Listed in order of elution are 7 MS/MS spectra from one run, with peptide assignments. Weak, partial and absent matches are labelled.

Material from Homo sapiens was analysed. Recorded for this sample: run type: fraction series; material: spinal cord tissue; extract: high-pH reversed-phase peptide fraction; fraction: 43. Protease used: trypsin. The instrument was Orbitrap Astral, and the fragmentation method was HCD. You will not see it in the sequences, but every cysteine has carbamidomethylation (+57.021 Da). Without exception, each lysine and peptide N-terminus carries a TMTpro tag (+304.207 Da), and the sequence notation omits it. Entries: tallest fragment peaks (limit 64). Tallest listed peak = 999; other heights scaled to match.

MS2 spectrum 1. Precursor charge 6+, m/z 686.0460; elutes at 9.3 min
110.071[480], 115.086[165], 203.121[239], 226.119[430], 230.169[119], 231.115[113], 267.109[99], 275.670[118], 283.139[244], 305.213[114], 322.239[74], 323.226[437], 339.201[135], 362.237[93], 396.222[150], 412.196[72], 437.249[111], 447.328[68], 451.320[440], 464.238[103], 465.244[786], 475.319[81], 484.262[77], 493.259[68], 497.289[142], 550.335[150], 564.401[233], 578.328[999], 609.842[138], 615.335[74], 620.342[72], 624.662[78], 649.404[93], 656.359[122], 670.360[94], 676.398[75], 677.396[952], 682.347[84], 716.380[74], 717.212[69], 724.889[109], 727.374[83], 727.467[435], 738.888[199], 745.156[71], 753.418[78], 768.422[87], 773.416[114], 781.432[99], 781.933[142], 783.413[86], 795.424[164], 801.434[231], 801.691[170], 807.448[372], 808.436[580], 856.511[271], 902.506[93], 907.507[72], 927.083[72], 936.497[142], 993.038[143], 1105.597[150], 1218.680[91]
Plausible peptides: {"CIIWNTRDVILDDLSLTGEKMSDIYVK with an M+1 precursor": "about even"}
Annotation:
110.071[480] (unknown), 115.086[165] (unknown), 203.121[239] (unknown), 226.119[430] (unknown), 230.169[119] (unknown), 231.115[113] (unknown), 267.109[99] (unknown), 275.670[118] (unknown), 283.139[244] (unknown), 305.213[114] (cleaved tag), 322.239[74] (unknown), 323.226[437] (unknown), 339.201[135] (unknown), 362.237[93] (unknown), 396.222[150] (unknown), 412.196[72] (unknown), 437.249[111] (a1), 447.328[68] (unknown), 451.320[440] (y1), 464.238[103] (unknown), 465.244[786] (b1), 475.319[81] (unknown), 484.262[77] (unknown), 493.259[68] (unknown), 497.289[142] (unknown), 550.335[150] (a2), 564.401[233] (unknown), 578.328[999] (b2), 609.842[138] (unknown), 615.335[74] (unknown), 620.342[72] (unknown), 624.662[78] (unknown), 649.404[93] (unknown), 656.359[122] (unknown), 670.360[94] (unknown), 676.398[75] (unknown), 677.396[952] (unknown), 682.347[84] (unknown), 716.380[74] (unknown), 717.212[69] (unknown), 724.889[109] (unknown), 727.374[83] (unknown), 727.467[435] (unknown), 738.888[199] (unknown), 745.156[71] (unknown), 753.418[78] (unknown), 768.422[87] (unknown), 773.416[114] (unknown), 781.432[99] (unknown), 781.933[142] (unknown), 783.413[86] (unknown), 795.424[164] (unknown), 801.434[231] (unknown), 801.691[170] (unknown), 807.448[372] (unknown), 808.436[580] (unknown), 856.511[271] (unknown), 902.506[93] (unknown), 907.507[72] (unknown), 927.083[72] (unknown), 936.497[142] (unknown), 993.038[143] (unknown), 1105.597[150] (unknown), 1218.680[91] (unknown)

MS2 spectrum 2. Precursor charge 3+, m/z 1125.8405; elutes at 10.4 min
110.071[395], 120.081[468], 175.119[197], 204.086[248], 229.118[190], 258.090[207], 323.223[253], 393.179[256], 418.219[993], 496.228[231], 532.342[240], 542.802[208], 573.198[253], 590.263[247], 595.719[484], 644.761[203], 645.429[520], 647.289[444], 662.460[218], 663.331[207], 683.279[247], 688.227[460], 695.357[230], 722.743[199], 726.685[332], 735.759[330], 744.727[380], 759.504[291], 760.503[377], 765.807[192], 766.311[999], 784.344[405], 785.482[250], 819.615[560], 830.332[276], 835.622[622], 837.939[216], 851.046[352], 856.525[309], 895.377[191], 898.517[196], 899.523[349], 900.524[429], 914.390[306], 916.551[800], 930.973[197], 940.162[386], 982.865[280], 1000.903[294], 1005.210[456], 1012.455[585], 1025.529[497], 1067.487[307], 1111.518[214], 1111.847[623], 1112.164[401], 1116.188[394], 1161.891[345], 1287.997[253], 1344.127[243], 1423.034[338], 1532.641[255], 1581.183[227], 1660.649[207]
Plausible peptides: {"NLLRN[Deamidated]PCGEEDLEGWCDVEHGGDGWR": "highly likely"}
Annotation:
110.071[395] (imm H), 120.081[468] (unknown), 175.119[197] (y1), 204.086[248] (unknown), 229.118[190] (unknown), 258.090[207] (unknown), 323.223[253] (unknown), 393.179[256] (unknown), 418.219[993] (y3), 496.228[231] (unknown), 532.342[240] (b2), 542.802[208] (unknown), 573.198[253] (PCGEE internal), 590.263[247] (y5), 595.719[484] (unknown), 644.761[203] (unknown), 645.429[520] (b3), 647.289[444] (y6), 662.460[218] (unknown), 663.331[207] (unknown), 683.279[247] (unknown), 688.227[460] (PCGEED internal), 695.357[230] (unknown), 722.743[199] (unknown), 726.685[332] (unknown), 735.759[330] (unknown), 744.727[380] (unknown), 759.504[291] (unknown), 760.503[377] (unknown), 765.807[192] (y13^2), 766.311[999] (unknown), 784.344[405] (y7), 785.482[250] (unknown), 819.615[560] (unknown), 830.332[276] (y14^2), 835.622[622] (unknown), 837.939[216] (unknown), 851.046[352] (unknown), 856.525[309] (unknown), 895.377[191] (y8-18), 898.517[196] (unknown), 899.523[349] (b5-17), 900.524[429] (unknown), 914.390[306] (unknown), 916.551[800] (b5), 930.973[197] (unknown), 940.162[386] (unknown), 982.865[280] (unknown), 1000.903[294] (unknown), 1005.210[456] (unknown), 1012.455[585] (y9), 1025.529[497] (unknown), 1067.487[307] (unknown), 1111.518[214] (unknown), 1111.847[623] (unknown), 1112.164[401] (unknown), 1116.188[394] (unknown), 1161.891[345] (unknown), 1287.997[253] (y22^2), 1344.127[243] (unknown), 1423.034[338] (unknown), 1532.641[255] (unknown), 1581.183[227] (unknown), 1660.649[207] (unknown)

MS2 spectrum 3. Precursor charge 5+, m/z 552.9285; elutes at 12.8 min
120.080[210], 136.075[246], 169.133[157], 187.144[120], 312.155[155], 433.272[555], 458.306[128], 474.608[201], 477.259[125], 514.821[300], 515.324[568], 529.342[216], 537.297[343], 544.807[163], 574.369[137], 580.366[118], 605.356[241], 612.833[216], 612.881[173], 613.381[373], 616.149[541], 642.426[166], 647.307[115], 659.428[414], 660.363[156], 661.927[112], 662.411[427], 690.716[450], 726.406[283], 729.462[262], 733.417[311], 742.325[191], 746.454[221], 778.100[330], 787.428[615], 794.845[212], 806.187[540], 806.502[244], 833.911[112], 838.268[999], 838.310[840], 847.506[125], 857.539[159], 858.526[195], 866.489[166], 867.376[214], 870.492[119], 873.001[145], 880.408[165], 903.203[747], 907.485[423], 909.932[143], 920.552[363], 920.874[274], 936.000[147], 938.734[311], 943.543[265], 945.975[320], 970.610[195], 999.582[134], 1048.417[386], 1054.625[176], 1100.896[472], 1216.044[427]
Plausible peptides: {"QYKPVVYSNTIQSLAAIVR with an M+2 precursor": "almost certain"}
Annotation:
120.080[210] (unknown), 136.075[246] (imm Y), 169.133[157] (unknown), 187.144[120] (unknown), 312.155[155] (unknown), 433.272[555] (b1), 458.306[128] (y4), 474.608[201] (unknown), 477.259[125] (unknown), 514.821[300] (b3^2), 515.324[568] (b3^2 13C), 529.342[216] (y5), 537.297[343] (unknown), 544.807[163] (unknown), 574.369[137] (unknown), 580.366[118] (unknown), 605.356[241] (unknown), 612.833[216] (unknown), 612.881[173] (b5^2), 613.381[373] (b5^2 13C), 616.149[541] (unknown), 642.426[166] (y6), 647.307[115] (unknown), 659.428[414] (unknown), 660.363[156] (unknown), 661.927[112] (unknown), 662.411[427] (b6^2), 690.716[450] (unknown), 726.406[283] (unknown), 729.462[262] (y7), 733.417[311] (unknown), 742.325[191] (unknown), 746.454[221] (unknown), 778.100[330] (unknown), 787.428[615] (unknown), 794.845[212] (unknown), 806.187[540] (unknown), 806.502[244] (unknown), 833.911[112] (unknown), 838.268[999] (unknown), 838.310[840] (unknown), 847.506[125] (unknown), 857.539[159] (unknown), 858.526[195] (unknown), 866.489[166] (unknown), 867.376[214] (unknown), 870.492[119] (unknown), 873.001[145] (unknown), 880.408[165] (unknown), 903.203[747] (unknown), 907.485[423] (unknown), 909.932[143] (unknown), 920.552[363] (unknown), 920.874[274] (unknown), 936.000[147] (unknown), 938.734[311] (unknown), 943.543[265] (unknown), 945.975[320] (unknown), 970.610[195] (y9), 999.582[134] (unknown), 1048.417[386] (unknown), 1054.625[176] (y10-17), 1100.896[472] (unknown), 1216.044[427] (unknown)

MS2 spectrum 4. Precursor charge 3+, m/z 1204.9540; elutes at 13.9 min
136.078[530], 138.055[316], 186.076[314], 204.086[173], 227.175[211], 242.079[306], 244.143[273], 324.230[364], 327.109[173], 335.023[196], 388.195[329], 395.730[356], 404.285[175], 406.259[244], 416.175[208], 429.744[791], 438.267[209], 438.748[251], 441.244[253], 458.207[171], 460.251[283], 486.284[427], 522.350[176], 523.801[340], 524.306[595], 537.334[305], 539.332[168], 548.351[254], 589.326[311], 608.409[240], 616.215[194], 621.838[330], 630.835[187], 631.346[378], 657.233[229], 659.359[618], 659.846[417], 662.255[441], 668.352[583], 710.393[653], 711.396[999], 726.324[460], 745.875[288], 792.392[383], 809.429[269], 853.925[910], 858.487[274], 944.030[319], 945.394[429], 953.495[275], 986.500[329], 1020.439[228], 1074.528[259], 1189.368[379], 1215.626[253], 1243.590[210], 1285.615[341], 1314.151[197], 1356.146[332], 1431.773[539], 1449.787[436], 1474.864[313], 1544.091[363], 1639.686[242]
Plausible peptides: {"AIYHSLGMTGIPIINVNNNCATGSTALFMAR with an M+1 precursor": "about even"}
Annotation:
136.078[530] (imm Y), 138.055[316] (unknown), 186.076[314] (unknown), 204.086[173] (unknown), 227.175[211] (unknown), 242.079[306] (unknown), 244.143[273] (unknown), 324.230[364] (IPI internal), 327.109[173] (unknown), 335.023[196] (unknown), 388.195[329] (unknown), 395.730[356] (unknown), 404.285[175] (unknown), 406.259[244] (unknown), 416.175[208] (unknown), 429.744[791] (b5-18^2), 438.267[209] (unknown), 438.748[251] (b5^2), 441.244[253] (INVN internal), 458.207[171] (unknown), 460.251[283] (unknown), 486.284[427] (b6-18^2), 522.350[176] (unknown), 523.801[340] (b7^2), 524.306[595] (b7^2 13C), 537.334[305] (unknown), 539.332[168] (unknown), 548.351[254] (unknown), 589.326[311] (b8^2), 608.409[240] (unknown), 616.215[194] (unknown), 621.838[330] (unknown), 630.835[187] (b9-18^2), 631.346[378] (unknown), 657.233[229] (unknown), 659.359[618] (b10-18^2), 659.846[417] (unknown), 662.255[441] (unknown), 668.352[583] (b10^2), 710.393[653] (unknown), 711.396[999] (unknown), 726.324[460] (unknown), 745.875[288] (unknown), 792.392[383] (y7-17), 809.429[269] (y7), 853.925[910] (unknown), 858.487[274] (b5-18), 944.030[319] (unknown), 945.394[429] (unknown), 953.495[275] (y9), 986.500[329] (unknown), 1020.439[228] (unknown), 1074.528[259] (unknown), 1189.368[379] (unknown), 1215.626[253] (unknown), 1243.590[210] (unknown), 1285.615[341] (y12), 1314.151[197] (unknown), 1356.146[332] (unknown), 1431.773[539] (unknown), 1449.787[436] (unknown), 1474.864[313] (unknown), 1544.091[363] (unknown), 1639.686[242] (unknown)

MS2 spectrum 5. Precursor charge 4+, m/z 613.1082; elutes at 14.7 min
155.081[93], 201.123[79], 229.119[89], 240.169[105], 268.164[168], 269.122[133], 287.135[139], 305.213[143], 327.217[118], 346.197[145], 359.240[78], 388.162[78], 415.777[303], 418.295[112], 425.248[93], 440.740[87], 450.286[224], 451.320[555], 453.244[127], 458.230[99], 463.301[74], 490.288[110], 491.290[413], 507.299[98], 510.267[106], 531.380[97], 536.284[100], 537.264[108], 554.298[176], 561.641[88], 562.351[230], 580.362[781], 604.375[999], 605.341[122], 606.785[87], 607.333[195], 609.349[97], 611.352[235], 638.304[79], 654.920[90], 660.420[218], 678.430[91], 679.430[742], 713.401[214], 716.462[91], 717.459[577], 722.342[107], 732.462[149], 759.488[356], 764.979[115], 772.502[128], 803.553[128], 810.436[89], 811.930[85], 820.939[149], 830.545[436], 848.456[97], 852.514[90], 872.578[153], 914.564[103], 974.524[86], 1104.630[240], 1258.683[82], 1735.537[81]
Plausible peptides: {"WLLLCNPGLAELIAEK with an M+1 precursor": "highly likely"}
Annotation:
155.081[93] (unknown), 201.123[79] (unknown), 229.119[89] (unknown), 240.169[105] (unknown), 268.164[168] (PGL internal), 269.122[133] (NPG internal), 287.135[139] (unknown), 305.213[143] (cleaved tag), 327.217[118] (unknown), 346.197[145] (unknown), 359.240[78] (unknown), 388.162[78] (LCN internal), 415.777[303] (unknown), 418.295[112] (unknown), 425.248[93] (unknown), 440.740[87] (unknown), 450.286[224] (unknown), 451.320[555] (y1), 453.244[127] (unknown), 458.230[99] (unknown), 463.301[74] (a1), 490.288[110] (y15^4), 491.290[413] (b1), 507.299[98] (unknown), 510.267[106] (unknown), 531.380[97] (unknown), 536.284[100] (unknown), 537.264[108] (unknown), 554.298[176] (unknown), 561.641[88] (unknown), 562.351[230] (y2-18), 580.362[781] (y2), 604.375[999] (b2), 605.341[122] (unknown), 606.785[87] (unknown), 607.333[195] (unknown), 609.349[97] (unknown), 611.352[235] (unknown), 638.304[79] (unknown), 654.920[90] (unknown), 660.420[218] (unknown), 678.430[91] (unknown), 679.430[742] (unknown), 713.401[214] (unknown), 716.462[91] (unknown), 717.459[577] (b3), 722.342[107] (unknown), 732.462[149] (unknown), 759.488[356] (unknown), 764.979[115] (unknown), 772.502[128] (unknown), 803.553[128] (unknown), 810.436[89] (unknown), 811.930[85] (unknown), 820.939[149] (unknown), 830.545[436] (b4), 848.456[97] (unknown), 852.514[90] (unknown), 872.578[153] (unknown), 914.564[103] (unknown), 974.524[86] (unknown), 1104.630[240] (b6), 1258.683[82] (b8), 1735.537[81] (unknown)

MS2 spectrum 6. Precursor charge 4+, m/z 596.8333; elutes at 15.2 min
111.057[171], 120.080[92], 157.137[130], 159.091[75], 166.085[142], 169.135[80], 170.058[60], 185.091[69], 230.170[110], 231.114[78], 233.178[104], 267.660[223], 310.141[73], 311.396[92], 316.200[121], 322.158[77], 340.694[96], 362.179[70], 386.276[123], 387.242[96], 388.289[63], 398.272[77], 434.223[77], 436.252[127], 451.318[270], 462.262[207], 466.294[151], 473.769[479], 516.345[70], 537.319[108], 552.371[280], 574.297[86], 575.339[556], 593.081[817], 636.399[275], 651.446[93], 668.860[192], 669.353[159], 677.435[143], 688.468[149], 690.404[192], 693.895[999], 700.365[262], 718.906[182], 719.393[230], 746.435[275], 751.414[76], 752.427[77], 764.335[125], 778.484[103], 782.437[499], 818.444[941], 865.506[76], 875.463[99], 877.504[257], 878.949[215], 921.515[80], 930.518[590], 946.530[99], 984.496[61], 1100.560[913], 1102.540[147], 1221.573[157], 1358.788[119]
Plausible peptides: {"MFPALGFGAQLPPDWK with an M+1 precursor": "more likely than not"}
Annotation:
111.057[171] (unknown), 120.080[92] (imm F), 157.137[130] (unknown), 159.091[75] (imm W), 166.085[142] (unknown), 169.135[80] (unknown), 170.058[60] (unknown), 185.091[69] (unknown), 230.170[110] (unknown), 231.114[78] (unknown), 233.178[104] (unknown), 267.660[223] (unknown), 310.141[73] (unknown), 311.396[92] (unknown), 316.200[121] (unknown), 322.158[77] (unknown), 340.694[96] (unknown), 362.179[70] (unknown), 386.276[123] (unknown), 387.242[96] (unknown), 388.289[63] (unknown), 398.272[77] (unknown), 434.223[77] (unknown), 436.252[127] (b1), 451.318[270] (y1), 462.262[207] (unknown), 466.294[151] (unknown), 473.769[479] (y5^2), 516.345[70] (unknown), 537.319[108] (unknown), 552.371[280] (unknown), 574.297[86] (unknown), 575.339[556] (unknown), 593.081[817] (unknown), 636.399[275] (unknown), 651.446[93] (unknown), 668.860[192] (unknown), 669.353[159] (unknown), 677.435[143] (unknown), 688.468[149] (unknown), 690.404[192] (unknown), 693.895[999] (unknown), 700.365[262] (unknown), 718.906[182] (unknown), 719.393[230] (unknown), 746.435[275] (unknown), 751.414[76] (b4), 752.427[77] (y3), 764.335[125] (unknown), 778.484[103] (unknown), 782.437[499] (unknown), 818.444[941] (unknown), 865.506[76] (unknown), 875.463[99] (unknown), 877.504[257] (unknown), 878.949[215] (unknown), 921.515[80] (b6), 930.518[590] (unknown), 946.530[99] (y5), 984.496[61] (unknown), 1100.560[913] (unknown), 1102.540[147] (unknown), 1221.573[157] (unknown), 1358.788[119] (unknown)

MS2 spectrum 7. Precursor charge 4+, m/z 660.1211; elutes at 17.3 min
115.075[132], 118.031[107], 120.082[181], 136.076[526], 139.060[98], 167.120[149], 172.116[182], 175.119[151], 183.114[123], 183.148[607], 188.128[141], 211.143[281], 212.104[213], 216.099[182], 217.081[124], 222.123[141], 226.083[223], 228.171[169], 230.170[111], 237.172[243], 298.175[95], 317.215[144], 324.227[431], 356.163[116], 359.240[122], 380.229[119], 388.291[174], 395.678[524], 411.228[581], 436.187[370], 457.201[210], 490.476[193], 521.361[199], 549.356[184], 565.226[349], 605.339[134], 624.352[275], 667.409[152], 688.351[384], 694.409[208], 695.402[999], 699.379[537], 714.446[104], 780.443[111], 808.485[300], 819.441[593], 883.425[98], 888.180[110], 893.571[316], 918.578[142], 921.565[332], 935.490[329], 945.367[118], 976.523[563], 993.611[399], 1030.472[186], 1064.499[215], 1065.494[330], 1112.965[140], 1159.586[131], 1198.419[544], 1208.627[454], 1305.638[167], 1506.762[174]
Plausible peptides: {"TAAFLLPILSQIYSDGPGEALR with an M+1 precursor": "highly likely"}
Annotation:
115.075[132] (unknown), 118.031[107] (unknown), 120.082[181] (imm F), 136.076[526] (imm Y), 139.060[98] (unknown), 167.120[149] (unknown), 172.116[182] (unknown), 175.119[151] (y1), 183.114[123] (unknown), 183.148[607] (unknown), 188.128[141] (unknown), 211.143[281] (unknown), 212.104[213] (GPG internal), 216.099[182] (unknown), 217.081[124] (unknown), 222.123[141] (unknown), 226.083[223] (unknown), 228.171[169] (unknown), 230.170[111] (unknown), 237.172[243] (unknown), 298.175[95] (unknown), 317.215[144] (unknown), 324.227[431] (LLP internal), 356.163[116] (unknown), 359.240[122] (y3), 380.229[119] (unknown), 388.291[174] (unknown), 395.678[524] (unknown), 411.228[581] (unknown), 436.187[370] (unknown), 457.201[210] (unknown), 490.476[193] (unknown), 521.361[199] (unknown), 549.356[184] (unknown), 565.226[349] (unknown), 605.339[134] (unknown), 624.352[275] (y6-18), 667.409[152] (a4), 688.351[384] (unknown), 694.409[208] (unknown), 695.402[999] (b4), 699.379[537] (y7), 714.446[104] (unknown), 780.443[111] (unknown), 808.485[300] (b5), 819.441[593] (unknown), 883.425[98] (y9-18), 888.180[110] (unknown), 893.571[316] (a6), 918.578[142] (unknown), 921.565[332] (b6), 935.490[329] (unknown), 945.367[118] (unknown), 976.523[563] (unknown), 993.611[399] (unknown), 1030.472[186] (unknown), 1064.499[215] (y10), 1065.494[330] (y10 13C), 1112.965[140] (unknown), 1159.586[131] (y11-18), 1198.419[544] (unknown), 1208.627[454] (unknown), 1305.638[167] (y12), 1506.762[174] (unknown)